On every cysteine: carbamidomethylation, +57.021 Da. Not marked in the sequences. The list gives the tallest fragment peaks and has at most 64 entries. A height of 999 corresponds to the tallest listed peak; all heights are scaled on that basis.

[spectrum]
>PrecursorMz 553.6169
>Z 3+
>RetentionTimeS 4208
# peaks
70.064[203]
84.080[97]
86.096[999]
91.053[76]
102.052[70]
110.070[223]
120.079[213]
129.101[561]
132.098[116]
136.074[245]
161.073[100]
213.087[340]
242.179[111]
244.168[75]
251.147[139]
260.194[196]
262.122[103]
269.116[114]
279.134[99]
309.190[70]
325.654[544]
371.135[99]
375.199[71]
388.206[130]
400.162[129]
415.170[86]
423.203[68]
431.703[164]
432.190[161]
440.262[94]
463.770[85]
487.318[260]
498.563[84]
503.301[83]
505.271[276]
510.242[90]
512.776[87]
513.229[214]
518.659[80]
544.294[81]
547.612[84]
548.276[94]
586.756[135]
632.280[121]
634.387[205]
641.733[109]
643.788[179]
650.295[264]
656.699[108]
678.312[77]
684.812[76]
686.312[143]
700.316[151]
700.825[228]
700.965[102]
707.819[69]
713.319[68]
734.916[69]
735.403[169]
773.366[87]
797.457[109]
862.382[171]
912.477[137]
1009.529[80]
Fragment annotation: 260.19 y2 +KI | 487.32 y4 +NI | 244.17 y4++ | 634.39 y5 +F | 797.46 y6 +Y | 912.48 y7 +D | 1009.53 y8 +P | 505.27 y8++ | 773.37 y12++ | 251.15 b2 +LH | 388.21 b3 +H | 650.30 b5 +FD | 325.65 b5++ | 862.38 b7 +PD | 431.70 b7++ | 513.23 b8++ +Y | 586.76 b9++ +F | 643.79 b10++ +N | 700.32 b11++ +I | 309.19 y5-NH3++ | 632.28 b5-H2O | 547.61 precursor-H2O+++ | 213.09 internal-DP | 375.20 internal-FNI | 400.16 internal-HFD | 70.06 immonium P | 84.08 immonium K-NH3 | 86.10 immonium L/I | 110.07 immonium H | 120.08 immonium F | 136.07 immonium Y
Likeliest peptide: LHHFDPDYFNIKI
Estimated confidence: very strong, 99%
Theoretical neutral mass: 1657.8253 Da
Share of listed intensity explained: 63%
Measured neutral mass: 1657.829 Da
Stretches of unproven order: F4-D5, K12-I13

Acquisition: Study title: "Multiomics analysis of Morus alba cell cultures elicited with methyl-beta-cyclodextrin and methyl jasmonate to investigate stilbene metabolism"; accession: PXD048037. organism=Morus alba. Conditions of this sample: material: suspension culture cells; extract: total protein, phenol extraction, tryptic digest; time: 72 h. Protein cleavage by trypsin. Fragmentation was carried out by CID, with 6550 iFunnel Q-TOF LC/MS as the instrument.